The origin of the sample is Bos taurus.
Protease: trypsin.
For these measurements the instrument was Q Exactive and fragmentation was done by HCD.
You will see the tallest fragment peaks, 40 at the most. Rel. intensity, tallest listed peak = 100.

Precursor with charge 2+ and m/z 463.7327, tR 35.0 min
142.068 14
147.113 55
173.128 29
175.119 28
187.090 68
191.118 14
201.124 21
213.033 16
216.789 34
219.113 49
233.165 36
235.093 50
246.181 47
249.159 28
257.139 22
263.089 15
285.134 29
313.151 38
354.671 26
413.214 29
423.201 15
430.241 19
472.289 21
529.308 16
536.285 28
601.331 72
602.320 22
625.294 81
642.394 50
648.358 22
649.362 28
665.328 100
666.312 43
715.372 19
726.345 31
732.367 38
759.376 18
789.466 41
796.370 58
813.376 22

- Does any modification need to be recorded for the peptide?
  Negative.

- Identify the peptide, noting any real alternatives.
  LSTPDHSGL
How sure: almost certain, 98%

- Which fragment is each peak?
  - y6+, 625.294
- y6++, 313.151
- y7+, 726.345
- y4+, 413.214
- a2+, 173.128
- y7-H2O++, 354.671
- y8+, 813.376
- b2+, 201.124
Likely interfering peptide: MMEIM[Oxidation]TR, 2+, precursor 464.21. Ions: y1+ 175.119, b2+ 263.089, y3+ 423.201, y4+ 536.285, y5+ 665.328, y6+ 796.370